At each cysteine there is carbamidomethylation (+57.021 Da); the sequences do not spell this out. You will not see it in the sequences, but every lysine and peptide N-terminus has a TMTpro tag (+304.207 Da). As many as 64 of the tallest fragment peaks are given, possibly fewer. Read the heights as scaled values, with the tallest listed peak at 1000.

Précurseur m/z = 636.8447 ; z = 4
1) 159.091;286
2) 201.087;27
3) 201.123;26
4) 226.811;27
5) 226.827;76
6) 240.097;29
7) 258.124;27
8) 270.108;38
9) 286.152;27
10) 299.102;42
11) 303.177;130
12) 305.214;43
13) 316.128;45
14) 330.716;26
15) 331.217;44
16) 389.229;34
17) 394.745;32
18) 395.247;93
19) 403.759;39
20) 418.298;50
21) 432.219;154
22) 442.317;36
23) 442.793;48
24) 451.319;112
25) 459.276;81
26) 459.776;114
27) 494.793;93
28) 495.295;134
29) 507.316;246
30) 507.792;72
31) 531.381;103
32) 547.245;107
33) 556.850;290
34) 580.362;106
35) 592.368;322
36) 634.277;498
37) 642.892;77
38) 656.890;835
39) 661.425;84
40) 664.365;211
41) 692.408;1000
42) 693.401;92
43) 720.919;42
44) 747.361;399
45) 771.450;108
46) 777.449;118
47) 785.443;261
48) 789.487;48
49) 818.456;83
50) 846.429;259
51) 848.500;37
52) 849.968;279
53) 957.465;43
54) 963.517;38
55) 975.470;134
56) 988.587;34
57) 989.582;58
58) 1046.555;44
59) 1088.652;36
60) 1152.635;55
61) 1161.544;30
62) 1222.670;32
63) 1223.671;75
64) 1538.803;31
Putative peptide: FKEVAEAWEVLSDEQR
Certainty: 0.99
Could also be: n/a
PTMs: only the fixed ones; Elemental formula: C102[13C]14H180N24[15N]4O35; Calculated mass: 2543.3517 Da; Error: -0.8 ppm; Bonds covered: 13 of 15; Observed mass: 2543.350 Da; Order not shown by the fragments: F1-K2, Q15-R16
Ions assigned: 159.091 = imm(W), 201.087 = internal AE, 201.123 = internal LS, 258.124 = internal AW, 286.152 = y(2)-NH3, 303.177 = y(2), 305.214 = tag ion, 316.128 = internal WE, 432.219 = y(3), 442.793 = b(2)^2+, 507.316 = b(3)^2+, 547.245 = y(4), 556.850 = b(4)^2+, 592.368 = b(5)^2+, 634.277 = y(5), 656.890 = b(6)^2+, 692.408 = b(7)^2+, 747.361 = y(6), 785.443 = b(8)^2+, 846.429 = y(7), 849.968 = b(9)^2+, 957.465 = y(8)-H2O, 975.470 = y(8), 1161.544 = y(9)

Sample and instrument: The enzyme used for digestion was trypsin. Instrument used: Orbitrap Fusion Lumos.